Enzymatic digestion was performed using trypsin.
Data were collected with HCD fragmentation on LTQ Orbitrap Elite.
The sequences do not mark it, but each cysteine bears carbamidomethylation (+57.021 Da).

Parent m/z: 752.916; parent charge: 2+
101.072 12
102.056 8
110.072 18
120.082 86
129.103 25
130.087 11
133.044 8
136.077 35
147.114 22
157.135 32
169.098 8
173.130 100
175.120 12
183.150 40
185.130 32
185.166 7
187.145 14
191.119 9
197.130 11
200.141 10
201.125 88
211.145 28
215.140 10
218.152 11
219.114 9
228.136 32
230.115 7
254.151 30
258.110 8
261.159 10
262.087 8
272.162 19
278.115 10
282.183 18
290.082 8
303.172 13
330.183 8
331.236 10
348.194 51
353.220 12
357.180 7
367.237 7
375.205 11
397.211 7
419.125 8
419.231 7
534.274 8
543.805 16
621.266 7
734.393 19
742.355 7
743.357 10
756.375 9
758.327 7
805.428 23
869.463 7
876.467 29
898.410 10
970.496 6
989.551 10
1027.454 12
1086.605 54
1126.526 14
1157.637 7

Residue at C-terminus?
Lysine, symbol K.

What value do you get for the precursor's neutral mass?
M = (m/z − 1.00728) × 2 = 1503.817 Da.

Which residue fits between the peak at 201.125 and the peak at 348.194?
The gap is 147.069, which matches phenylalanine (F), residue mass 147.068.

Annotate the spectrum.
147.114 [y1 +K]; 218.152 [y2 +A]; 331.236 [y3 +I]; 734.393 [y7]; 805.428 [y8 +A]; 876.467 [y9 +A]; 989.551 [y10 +L]; 1086.605 [y11 +P]; 543.805 [y11++]; 1157.637 [y12 +A]; 201.125 [b2 +SI]; 348.194 [b3 +F]; 419.231 [b4 +A]; 129.103 [y1-H2O]; 130.087 [y1-NH3]; 200.141 [y2-H2O]; 330.183 [b3-H2O]; 970.496 [b10-H2O]; 173.130 [a2]; 157.135 [internal LA-CO]; 169.098 [internal AP]; 183.150 [internal PL-CO]; 185.130 [internal LA]; 191.119 [internal FA-CO]; 211.145 [internal PL]; 219.114 [internal FA]; 261.159 [internal IF]; 282.183 [internal APL]; 353.220 [internal APLA]; 120.082 [Imm-F]; 133.044 [Imm-C(cam)]

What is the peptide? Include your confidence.
SIFAPLAAGCSVIAK
Estimated probability: 99%